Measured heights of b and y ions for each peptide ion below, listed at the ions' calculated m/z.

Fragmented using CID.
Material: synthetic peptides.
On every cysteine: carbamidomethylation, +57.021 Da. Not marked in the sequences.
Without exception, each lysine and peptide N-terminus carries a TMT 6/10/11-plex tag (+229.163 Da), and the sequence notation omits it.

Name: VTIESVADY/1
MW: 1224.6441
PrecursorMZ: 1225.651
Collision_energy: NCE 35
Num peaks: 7
430.29 6 b2
543.37 8 b3
672.41 27 b4
759.45 30 b5
858.51 31 b6
929.55 34 b7
1044.58 100 b8

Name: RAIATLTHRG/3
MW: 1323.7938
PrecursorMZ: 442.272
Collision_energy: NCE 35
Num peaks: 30
185.10 5 y3 2+
193.64 22 b1 2+
229.16 19 b2 2+
232.14 5 y2
235.63 9 y4 2+
285.70 10 b3 2+
292.17 7 y5 2+
321.22 17 b4 2+
342.69 24 y6 2+
369.20 50 y3
371.74 47 b5 2+
378.21 10 y7 2+
386.27 9 b1
428.28 52 b6 2+
434.75 9 y8 2+
457.31 16 b2
470.25 100 y4
478.81 59 b7 2+
547.34 34 b8 2+
570.39 9 b3
583.33 47 y5
625.39 9 b9 2+
641.43 5 b4
684.38 34 y6
742.48 7 b5
755.42 10 y7
855.56 3 b6
868.50 5 y8
939.54 3 y9
956.61 5 b7

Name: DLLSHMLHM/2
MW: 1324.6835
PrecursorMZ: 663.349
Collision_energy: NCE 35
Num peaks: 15
287.12 24 y2
345.20 4 b1
398.23 12 b5 2+
400.20 7 y3
458.28 3 b2
463.75 18 b6 2+
520.29 34 b7 2+
531.24 5 y4
571.37 7 b3
588.82 100 b8 2+
755.33 3 y6
795.46 13 b5
926.50 33 b6
981.50 3 y8
1039.58 77 b7

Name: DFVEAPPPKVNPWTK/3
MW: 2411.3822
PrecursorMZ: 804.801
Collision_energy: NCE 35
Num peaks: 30
345.20 17 b1
376.28 14 y1
477.32 13 y2
492.27 18 b2
591.33 26 b3
663.40 6 y3
665.92 5 y7 2+
714.44 18 y8 2+
720.38 100 b4
760.46 60 y4
762.97 39 y9 2+
769.95 17 b10 2+
791.41 69 b5
811.50 60 y10 2+
826.97 49 b11 2+
847.01 38 y11 2+
874.50 27 y5
875.50 13 b12 2+
888.47 6 b6
911.53 18 y12 2+
961.07 10 y13 2+
968.54 5 b13 2+
973.57 14 y6
985.52 1 b7
1019.06 4 b14 2+
1034.60 18 y14 2+
1330.82 1 y7
1427.88 7 y8
1524.93 6 y9
1621.98 3 y10

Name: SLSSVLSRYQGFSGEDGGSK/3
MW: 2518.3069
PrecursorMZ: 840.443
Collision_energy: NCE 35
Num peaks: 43
289.18 1 y4 2+
317.20 4 b1
376.28 9 y1
430.29 4 b2
463.31 4 y2
517.32 4 b3
520.33 3 y3
530.32 6 b8 2+
556.77 3 y9 2+
577.35 66 y4
604.35 7 b4
611.85 3 b9 2+
649.31 2 y11 2+
675.88 7 b10 2+
692.38 12 y5
703.42 10 b5
704.39 9 b11 2+
730.85 2 y12 2+
777.93 10 b12 2+
808.90 22 y13 2+
816.50 12 b6
821.42 10 y6
849.95 1 b14 2+
852.41 4 y14 2+
878.44 8 y7
903.53 4 b7
908.96 3 y15 2+
914.48 16 b15 2+
958.49 4 y16 2+
965.47 8 y8
971.99 100 b16 2+
1000.50 3 b17 2+
1002.01 4 y17 2+
1029.01 2 b18 2+
1045.52 13 y18 2+
1059.64 3 b8
1072.53 6 b19 2+
1102.06 2 y19 2+
1112.54 13 y9
1169.56 5 y10
1222.70 1 b9
1350.76 1 b10
1460.69 2 y12

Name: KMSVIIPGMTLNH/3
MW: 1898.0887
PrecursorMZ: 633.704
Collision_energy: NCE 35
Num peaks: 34
270.12 7 y2
294.22 3 b1 2+
336.66 2 y6 2+
359.74 3 b2 2+
383.20 2 y3
385.19 2 y7 2+
403.25 7 b3 2+
441.73 3 y8 2+
452.79 17 b4 2+
484.25 5 y4
498.27 12 y9 2+
509.33 52 b5 2+
547.80 6 y10 2+
565.87 100 b6 2+
587.43 6 b1
591.32 11 y11 2+
614.40 36 b7 2+
615.29 23 y5
642.91 15 b8 2+
656.84 2 y12 2+
672.31 4 y6
708.43 15 b9 2+
718.47 4 b2
758.95 32 b10 2+
769.37 23 y7
805.50 3 b3
815.50 22 b11 2+
872.52 90 b12 2+
882.45 4 y8
904.57 3 b4
995.53 3 y9
1017.65 7 b5
1094.60 2 y10
1130.74 27 b6

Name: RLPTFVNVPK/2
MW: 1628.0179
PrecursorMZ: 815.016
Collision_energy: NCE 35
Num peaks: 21
376.28 15 y1
386.27 16 b1
472.30 9 b6 2+
473.33 100 y2
499.36 6 b2
529.32 10 b7 2+
572.40 7 y3
578.86 6 b8 2+
627.38 4 b9 2+
686.44 16 y4
697.46 3 b4
785.51 9 y5
844.52 4 b5
932.58 4 y6
943.59 9 b6
1033.62 1 y7
1057.64 16 b7
1130.68 22 y8
1156.70 47 b8
1243.76 15 y9
1253.76 3 b9

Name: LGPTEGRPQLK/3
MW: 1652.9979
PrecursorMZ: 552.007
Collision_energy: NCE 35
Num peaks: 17
343.25 9 b1
357.74 10 y4 2+
376.28 9 y1
400.28 6 b2
464.30 100 y6 2+
470.77 33 b7 2+
489.36 10 y2
528.82 1 y7 2+
583.33 2 b9 2+
598.38 5 b4
617.42 2 y3
627.87 9 y9 2+
639.87 2 b10 2+
656.38 31 y10 2+
714.47 31 y4
727.42 36 b5
784.44 2 b6

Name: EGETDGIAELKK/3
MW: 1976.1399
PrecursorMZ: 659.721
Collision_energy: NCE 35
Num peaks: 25
359.21 6 b1
367.27 5 y2 2+
376.28 16 y1
416.23 3 b2
423.81 23 y3 2+
488.33 13 y4 2+
523.85 15 y5 2+
545.28 9 b3
580.39 3 y6 2+
608.91 100 y7 2+
646.32 3 b4
716.94 10 y9 2+
733.53 8 y2
761.35 56 b5
781.46 2 y10 2+
801.44 20 b11 2+
809.97 16 y11 2+
818.37 8 b6
846.62 4 y3
931.46 7 b7
975.66 4 y4
1002.49 4 b8
1046.70 3 y5
1131.54 9 b9
1244.62 2 b10

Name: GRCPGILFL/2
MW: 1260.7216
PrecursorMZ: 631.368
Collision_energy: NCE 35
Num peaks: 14
279.17 12 y2
379.20 14 b5 2+
435.74 40 b6 2+
443.29 5 b2
492.29 89 b7 2+
565.82 100 b8 2+
603.32 5 b3
659.41 11 y6
757.40 4 b5
819.44 1 y7
870.48 25 b6
975.54 1 y8
983.57 27 b7
1130.63 1 b8

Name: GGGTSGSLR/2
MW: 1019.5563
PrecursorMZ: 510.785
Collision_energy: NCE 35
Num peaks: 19
175.12 48 y1
216.63 1 y4 2+
287.19 11 b1
288.20 7 y2
310.67 3 y6 2+
339.18 2 y7 2+
344.21 9 b2
367.69 12 y8 2+
375.24 6 y3
401.23 11 b3
432.26 15 y4
519.29 8 y5
589.31 26 b5
620.34 8 y6
646.34 41 b6
677.36 11 y7
733.37 100 b7
734.38 43 y8
846.45 68 b8